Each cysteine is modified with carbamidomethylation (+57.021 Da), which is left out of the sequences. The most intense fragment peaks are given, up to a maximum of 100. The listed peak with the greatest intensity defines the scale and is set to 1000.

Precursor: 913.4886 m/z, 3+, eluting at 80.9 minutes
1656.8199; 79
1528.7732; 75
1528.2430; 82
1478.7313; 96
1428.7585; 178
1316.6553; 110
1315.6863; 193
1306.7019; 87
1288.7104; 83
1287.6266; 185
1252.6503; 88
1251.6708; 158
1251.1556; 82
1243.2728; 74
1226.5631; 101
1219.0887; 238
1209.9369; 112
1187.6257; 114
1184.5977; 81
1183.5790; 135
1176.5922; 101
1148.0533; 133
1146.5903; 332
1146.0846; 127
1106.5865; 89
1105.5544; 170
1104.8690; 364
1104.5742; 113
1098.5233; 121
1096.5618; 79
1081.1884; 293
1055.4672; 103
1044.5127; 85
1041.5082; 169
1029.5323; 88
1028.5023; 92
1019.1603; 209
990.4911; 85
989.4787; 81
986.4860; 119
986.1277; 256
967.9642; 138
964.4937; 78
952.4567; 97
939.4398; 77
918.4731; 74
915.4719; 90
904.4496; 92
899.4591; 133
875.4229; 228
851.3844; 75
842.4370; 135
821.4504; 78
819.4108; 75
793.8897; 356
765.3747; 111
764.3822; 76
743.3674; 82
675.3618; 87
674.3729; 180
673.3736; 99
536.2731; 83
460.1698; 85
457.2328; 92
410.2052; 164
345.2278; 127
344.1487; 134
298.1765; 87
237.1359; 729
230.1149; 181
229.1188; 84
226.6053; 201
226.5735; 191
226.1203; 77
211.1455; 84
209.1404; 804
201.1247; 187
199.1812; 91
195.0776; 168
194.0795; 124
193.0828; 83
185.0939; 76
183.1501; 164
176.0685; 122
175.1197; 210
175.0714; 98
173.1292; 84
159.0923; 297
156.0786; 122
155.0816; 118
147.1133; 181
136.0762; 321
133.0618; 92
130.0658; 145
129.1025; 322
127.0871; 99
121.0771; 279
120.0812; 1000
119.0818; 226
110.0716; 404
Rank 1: HVPIPIDFYQ(+0.98)VLGAQTHFLTDGIR (confidence 50%); else HVPIPIDFYQVLGAQTHFLTDGIR with an M+1 precursor (confidence 20%)
Explained peaks for the first candidate:
110.0716	H immonium
120.0812	F immonium
136.0762	Y immonium
175.1197	y1
209.1404	a2
237.1359	b2
345.2278	y3
674.3729	y6
821.4504	y7
1041.5082	y18 2+
1146.5903	y20 2+
1187.6257	y10
1251.6708	y22 2+
1315.6863	y12
1428.7585	y13

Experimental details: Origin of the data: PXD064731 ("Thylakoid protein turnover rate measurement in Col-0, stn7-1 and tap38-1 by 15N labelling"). Biological source: Arabidopsis thaliana. Experimental condition: strain: Col-0; genotype: wild type; treatment: 15N metabolic labelling. Digestion was done with trypsin. How were the spectra acquired? On Orbitrap Exploris 240, using HCD.